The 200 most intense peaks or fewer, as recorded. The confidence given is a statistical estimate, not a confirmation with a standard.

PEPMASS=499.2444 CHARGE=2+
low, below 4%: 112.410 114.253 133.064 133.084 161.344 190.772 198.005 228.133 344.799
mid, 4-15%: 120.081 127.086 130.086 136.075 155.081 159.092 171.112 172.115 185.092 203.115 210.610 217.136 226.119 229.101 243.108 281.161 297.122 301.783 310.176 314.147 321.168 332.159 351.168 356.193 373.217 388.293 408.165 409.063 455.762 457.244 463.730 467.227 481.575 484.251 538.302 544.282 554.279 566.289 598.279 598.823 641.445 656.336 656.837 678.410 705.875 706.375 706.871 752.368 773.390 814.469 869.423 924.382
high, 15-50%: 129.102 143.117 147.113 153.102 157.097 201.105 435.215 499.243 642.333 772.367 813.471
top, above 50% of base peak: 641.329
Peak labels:
* 147.113 = y1 +K
* 310.176 = y2 +Y
* 457.244 = y3 +F
* 544.282 = y4 +S
* 641.329 = y5 +P
* 321.168 = y5^2
* 772.367 = y6 +M
* 869.423 = y7 +P
* 435.215 = y7^2
* 463.730 = y8^2 +G
* 226.119 = b3 +AGP
* 129.102 = y1-18
* 130.086 = y1-17
* 499.243 = p^2
* 314.147 = int. PSF-18
* 332.159 = int. PSF
* 120.081 = imm F
* 136.075 = imm Y
* 642.333 = y5 M+1
Peptide: AGPMPSFYK 99%
Calculated monoisotopic mass: 996.4739 Da
Error: +0.4 ppm
Share of listed intensity explained: 44%
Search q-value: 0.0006
Residues whose order the peaks leave open: none

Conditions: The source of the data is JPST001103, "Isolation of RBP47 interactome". Origin (species): Arabidopsis thaliana. Conditions of this sample: material: leaf; extract: anti-GFP immunoprecipitate, on-bead tryptic digest. The peptides come from proteins digested with trypsin. Instrument of acquisition: LTQ Orbitrap.